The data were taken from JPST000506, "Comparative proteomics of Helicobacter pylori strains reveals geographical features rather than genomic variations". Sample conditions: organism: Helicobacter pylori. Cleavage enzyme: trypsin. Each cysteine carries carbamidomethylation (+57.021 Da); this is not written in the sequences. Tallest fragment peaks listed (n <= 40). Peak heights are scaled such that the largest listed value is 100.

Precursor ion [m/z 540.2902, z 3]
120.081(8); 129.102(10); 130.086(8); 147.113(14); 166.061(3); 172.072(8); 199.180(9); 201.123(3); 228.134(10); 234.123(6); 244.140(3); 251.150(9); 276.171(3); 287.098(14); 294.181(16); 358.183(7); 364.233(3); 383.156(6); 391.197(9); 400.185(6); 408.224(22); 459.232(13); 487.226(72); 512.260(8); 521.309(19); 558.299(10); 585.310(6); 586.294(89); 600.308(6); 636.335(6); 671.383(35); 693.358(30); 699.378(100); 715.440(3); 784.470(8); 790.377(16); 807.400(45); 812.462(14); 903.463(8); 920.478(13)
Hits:
- SRNEVLLNGDINFK (prob. 0.99)
Modified residues: none
Intensity explained: 91%
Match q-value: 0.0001
Precursor neutral mass: 1617.849 Da
Residues the ladder does not order: S1-R2
Fragment matches:
  120.081 immonium F
  129.102 y1-H2O
  130.086 y1-NH3
  147.113 y1
  172.072 internal NG
  228.134 internal LN
  244.140 b2
  276.171 y2-H2O
  287.098 internal NGD
  294.181 y2
  358.183 b3
  391.197 y3-NH3
  400.185 internal LNGD
  408.224 y3
  459.232 a4
  487.226 b4
  521.309 y4
  558.299 a5
  586.294 b5
  636.335 y5
  671.383 a6
  693.358 y6
  699.378 b6
  784.470 a7
  790.377 y7-NH3
  807.400 y7
  812.462 b7
  903.463 y8-NH3
  920.478 y8